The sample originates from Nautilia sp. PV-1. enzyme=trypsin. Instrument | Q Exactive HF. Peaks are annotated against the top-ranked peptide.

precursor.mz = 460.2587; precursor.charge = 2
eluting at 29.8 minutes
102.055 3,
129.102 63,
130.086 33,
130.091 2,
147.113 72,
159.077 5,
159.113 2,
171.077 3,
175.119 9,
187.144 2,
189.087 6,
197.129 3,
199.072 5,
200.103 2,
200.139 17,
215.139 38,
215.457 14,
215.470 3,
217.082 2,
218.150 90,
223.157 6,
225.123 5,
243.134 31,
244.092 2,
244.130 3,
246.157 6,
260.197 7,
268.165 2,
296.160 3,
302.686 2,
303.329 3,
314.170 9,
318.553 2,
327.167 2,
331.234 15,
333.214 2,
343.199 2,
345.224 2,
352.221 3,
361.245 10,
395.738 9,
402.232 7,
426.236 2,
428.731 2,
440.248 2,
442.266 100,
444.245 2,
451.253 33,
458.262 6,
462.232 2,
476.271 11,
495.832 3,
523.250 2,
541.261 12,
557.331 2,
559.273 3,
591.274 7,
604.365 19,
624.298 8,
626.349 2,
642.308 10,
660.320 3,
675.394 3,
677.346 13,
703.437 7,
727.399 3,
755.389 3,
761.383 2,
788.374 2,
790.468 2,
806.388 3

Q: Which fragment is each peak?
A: 147.11 y1 | 129.10 y1-H2O | 451.25 prec-H2O++ | 130.09 y1-NH3 | 604.37 y5 | 541.26 b5-H2O | 476.27 y4 | 361.25 y3 | 642.31 b6-H2O | 395.74 y7++ | 260.20 y2 | 703.44 y6 | 458.26 y4-H2O | 189.09 a2 | 199.07 b2-H2O | 352.22 y6++ | 755.39 b7-H2O | 559.27 b5 | 102.06 a1 | 660.32 b6 | 302.69 y5++ | 444.25 b4 | 217.08 b2 | 790.47 y7 | 426.24 b4-H2O | 343.20 int VKD

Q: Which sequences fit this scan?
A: {"ESVKDTIK": "confident, 99%"}

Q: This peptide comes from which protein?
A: Alanine--tRNA ligase (alaS, B9L7F6, Nautilia profundicola), residues 341 to 348.

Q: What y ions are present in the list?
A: y1, y2, y3, y4, y5, y6 and y7.